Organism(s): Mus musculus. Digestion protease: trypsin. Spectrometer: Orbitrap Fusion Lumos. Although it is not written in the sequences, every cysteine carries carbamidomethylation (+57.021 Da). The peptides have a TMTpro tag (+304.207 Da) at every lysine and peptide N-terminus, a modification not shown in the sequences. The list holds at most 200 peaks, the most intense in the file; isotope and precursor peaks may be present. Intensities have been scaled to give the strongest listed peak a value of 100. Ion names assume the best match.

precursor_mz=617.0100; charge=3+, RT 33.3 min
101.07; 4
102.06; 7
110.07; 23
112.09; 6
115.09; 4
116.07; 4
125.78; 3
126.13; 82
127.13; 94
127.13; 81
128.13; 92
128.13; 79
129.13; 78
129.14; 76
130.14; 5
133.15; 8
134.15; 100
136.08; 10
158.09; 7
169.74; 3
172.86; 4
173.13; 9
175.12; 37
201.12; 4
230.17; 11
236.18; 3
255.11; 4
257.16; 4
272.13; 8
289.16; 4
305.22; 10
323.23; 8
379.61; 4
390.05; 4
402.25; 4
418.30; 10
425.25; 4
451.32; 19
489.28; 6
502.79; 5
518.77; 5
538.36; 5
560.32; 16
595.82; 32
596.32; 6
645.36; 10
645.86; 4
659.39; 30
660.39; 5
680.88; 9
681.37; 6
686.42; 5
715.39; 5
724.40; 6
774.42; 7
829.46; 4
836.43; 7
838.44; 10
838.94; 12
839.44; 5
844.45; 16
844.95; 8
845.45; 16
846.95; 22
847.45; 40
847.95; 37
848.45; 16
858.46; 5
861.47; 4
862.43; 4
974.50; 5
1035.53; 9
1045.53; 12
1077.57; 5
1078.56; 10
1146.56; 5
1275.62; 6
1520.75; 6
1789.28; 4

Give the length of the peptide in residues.
It has 14 residues.

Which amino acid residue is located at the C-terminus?
Arginine, R.

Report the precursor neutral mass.
It is 1848.008 Da, since (m/z − 1.00728) × 3 gives that value.

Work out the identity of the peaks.
102.06 imm. E, 112.09 imm. R-NH3, 126.13 reporter ion, 127.13 reporter ion, 127.13 reporter ion, 128.13 reporter ion, 128.13 reporter ion, 129.13 reporter ion, 129.14 reporter ion, 130.14 reporter ion, 133.15 reporter ion, 134.15 reporter ion, 158.09 y1-NH3, 173.13 internal SL-CO, 175.12 y1, 201.12 internal SL, 272.13 y2-NH3, 289.16 y2, 305.22 tag ion, 402.25 y3, 418.30 b1, 489.28 y4, 502.79 b6++, 560.32 y5, 595.82 b8++, 596.32 b8++ M+1, 645.36 b9++, 645.86 b9++ M+1, 659.39 y6, 660.39 y6 M+1, 680.88 b10++, 686.42 b3-NH3, 715.39 b11-H2O++, 724.40 b11++, 774.42 y7, 974.50 y9, 1045.53 y10, 1146.56 y11, 1275.62 y12

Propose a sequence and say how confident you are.
1. LRETAEADVASLNR	confident

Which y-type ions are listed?
y1, y2, y3, y4, y5, y6, y7, y9, y10, y11 and y12.

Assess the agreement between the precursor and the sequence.
A theoretical m/z of 617.0081 puts the error at +3.0 ppm.